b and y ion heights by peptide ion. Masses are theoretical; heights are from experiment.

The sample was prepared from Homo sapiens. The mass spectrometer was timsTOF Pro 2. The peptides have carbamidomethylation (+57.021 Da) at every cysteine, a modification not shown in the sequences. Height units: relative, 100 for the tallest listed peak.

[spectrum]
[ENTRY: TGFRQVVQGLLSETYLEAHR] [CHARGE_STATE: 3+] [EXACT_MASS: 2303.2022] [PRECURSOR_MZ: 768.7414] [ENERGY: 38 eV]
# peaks
> 808.426 100 y(14)(2+)
> 509.751 92 y(8)(2+)
> 458.754 91 b(8)(2+)
> 600.348 83 b(11)(2+)
> 383.215 80 y(3)
> 889.453 76 y(7)
> 312.178 76 y(2)
> 394.724 67 b(7)(2+)
> 487.264 67 b(9)(2+)
> 609.809 65 y(10)(2+)
> 788.405 65 y(6)
> 1105.527 61 y(9)
> 543.806 58 b(10)(2+)
> 788.441 56 b(7)
> 1218.611 54 y(10)
> 643.864 53 b(12)(2+)
> 694.862 53 y(12)(2+)
> 590.305 47 b(5)
> 666.351 47 y(11)(2+)
> 625.342 46 y(5)
> 1086.605 45 b(10)
> 1018.495 42 y(8)
> 462.246 36 b(4)
> 973.521 36 b(9)
> 689.373 34 b(6)
> 1065.553 32 b(19)(2+)
> 1388.717 31 y(12)
> 997.023 31 b(18)(2+)
> 1415.764 24 b(13)
> 512.258 21 y(4)
> 916.500 21 b(8)
> 1199.690 17 b(11)
> 1331.695 7 y(11)

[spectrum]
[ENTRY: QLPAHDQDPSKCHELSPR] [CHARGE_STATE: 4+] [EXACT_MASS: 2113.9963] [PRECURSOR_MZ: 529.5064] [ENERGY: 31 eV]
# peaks
> 601.330 100 y(5)
> 663.317 100 y(11)(2+)
> 557.277 85 y(9)(2+)
> 605.803 80 y(10)(2+)
> 359.204 79 y(3)
> 898.420 63 y(7)
> 449.714 61 y(7)(2+)
> 513.761 54 y(8)(2+)
> 472.288 53 y(4)
> 369.698 43 y(6)(2+)
> 1002.464 41 b(9)
> 784.860 39 y(13)(2+)
> 1113.547 39 y(9)
> 738.389 26 y(6)

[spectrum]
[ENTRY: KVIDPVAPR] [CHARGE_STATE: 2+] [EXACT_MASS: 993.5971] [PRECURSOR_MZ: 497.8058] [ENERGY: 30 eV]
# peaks
> 539.330 100 y(5)
> 767.441 85 y(7)
> 654.357 79 y(6)
> 442.277 51 y(4)
> 228.171 42 b(2)
> 866.509 38 y(8)
> 341.255 34 b(3)
> 272.172 33 y(2)
> 652.403 28 b(6)
> 343.209 24 y(3)
> 456.282 23 b(4)
> 820.493 19 b(8)
> 723.440 3 b(7)

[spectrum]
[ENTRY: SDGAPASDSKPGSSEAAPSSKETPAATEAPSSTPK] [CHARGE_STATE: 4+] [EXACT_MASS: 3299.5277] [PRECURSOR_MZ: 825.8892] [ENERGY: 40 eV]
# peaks
> 432.245 100 y(4)
> 260.088 95 b(3)
> 816.410 95 y(8)
> 578.796 89 y(12)(2+)
> 1072.521 85 y(22)(2+)
> 331.125 74 b(4)
> 917.457 73 y(9)
> 622.773 71 b(14)(2+)
> 499.215 70 b(6)
> 687.367 68 y(7)
> 893.447 65 y(18)(2+)
> 722.813 64 b(16)(2+)
> 687.294 60 b(15)(2+)
> 428.178 59 b(5)
> 916.401 59 b(10)
> 616.330 49 y(6)
> 1156.584 49 y(12)
> 701.274 48 b(8)
> 964.484 43 y(20)(2+)
> 1192.546 39 b(26)(2+)
> 1059.532 35 y(11)
> 788.306 31 b(9)
> 1386.675 27 y(14)
> 1444.619 25 b(16)
> 1072.983 8 b(23)(2+)
> 988.495 7 y(10)

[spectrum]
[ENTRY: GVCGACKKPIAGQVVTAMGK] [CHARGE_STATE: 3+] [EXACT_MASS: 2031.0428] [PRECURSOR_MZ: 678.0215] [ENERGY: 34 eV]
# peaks
> 938.484 100 y(18)(2+)
> 890.476 57 y(9)
> 858.468 54 y(17)(2+)
> 943.476 38 b(19)(2+)
> 536.276 38 b(10)(2+)
> 664.334 38 b(13)(2+)
> 861.407 38 b(8)
> 1171.650 37 y(12)
> 713.868 35 b(14)(2+)
> 317.128 34 b(3)
> 431.207 33 b(8)(2+)
> 606.328 33 y(6)
> 813.926 31 b(16)(2+)
> 600.305 30 b(12)(2+)
> 571.794 30 b(11)(2+)
> 1074.598 29 y(11)
> 586.329 28 y(12)(2+)
> 507.260 28 y(5)
> 794.439 27 y(15)(2+)
> 914.965 25 b(18)(2+)
> 650.376 24 y(13)(2+)
> 1071.544 24 b(10)
> 406.212 24 y(4)
> 1299.745 23 y(13)
> 733.312 22 b(7)
> 763.403 22 b(15)(2+)
> 204.134 21 y(2)
> 705.396 21 y(7)
> 833.455 21 y(8)
> 961.514 21 y(10)
> 605.217 20 b(6)
> 849.445 20 b(17)(2+)
> 1199.602 20 b(12)
> 374.149 19 b(4)
> 445.186 18 b(5)
> 829.958 17 y(16)(2+)
> 714.424 16 y(14)(2+)
> 335.175 13 y(3)